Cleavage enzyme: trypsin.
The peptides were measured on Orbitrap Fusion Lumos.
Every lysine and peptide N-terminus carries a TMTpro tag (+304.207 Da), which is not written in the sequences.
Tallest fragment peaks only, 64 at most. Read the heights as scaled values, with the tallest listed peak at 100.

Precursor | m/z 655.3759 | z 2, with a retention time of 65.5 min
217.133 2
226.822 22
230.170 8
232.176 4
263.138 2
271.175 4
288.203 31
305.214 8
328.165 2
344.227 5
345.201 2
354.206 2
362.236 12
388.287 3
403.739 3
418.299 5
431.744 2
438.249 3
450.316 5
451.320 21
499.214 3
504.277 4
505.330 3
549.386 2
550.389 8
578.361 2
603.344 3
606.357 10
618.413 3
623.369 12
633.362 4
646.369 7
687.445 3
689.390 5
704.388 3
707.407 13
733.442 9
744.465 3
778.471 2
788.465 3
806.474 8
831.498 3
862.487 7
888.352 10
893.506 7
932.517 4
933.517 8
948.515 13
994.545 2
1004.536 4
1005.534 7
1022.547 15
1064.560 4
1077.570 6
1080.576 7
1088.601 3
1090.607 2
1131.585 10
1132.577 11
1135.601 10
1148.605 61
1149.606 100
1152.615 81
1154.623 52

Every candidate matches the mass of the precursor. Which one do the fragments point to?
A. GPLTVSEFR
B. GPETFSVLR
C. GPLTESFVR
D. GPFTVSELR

Option: D; peptide: GPFTVSELR. The b and y ions that match come to 2 for A, 5 for B, 2 for C and 11 for D.

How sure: 99%
Assignments: 288.203 is y_2 +LR; 504.277 is y_4 +SE; 603.344 is y_5 +V; 704.388 is y_6 +T; 948.515 is y_8 +PF; 362.236 is b_1 +G; 606.357 is b_3 +PF; 707.407 is b_4 +T; 806.474 is b_5 +V; 893.506 is b_6 +S; 1022.547 is b_7 +E; 271.175 is y_2-NH3; 689.390 is b_4-H2O; 788.465 is b_5-H2O; 1004.536 is b_7-H2O; 578.361 is a_3; 646.369 is precursor-H2O²⁺; 305.214 is tag ion
Likely also present: ISLDEAMASGHVK, charge 3, m/z 656.03; its peaks: 451.320 is y_1; 505.330 is b_2; 550.389 is y_2; 618.413 is b_3; 687.445 is y_3; 733.442 is b_4; 744.465 is y_4; 831.498 is y_5; 862.487 is b_5; 933.517 is b_6; 1064.560 is b_7; 1135.601 is b_8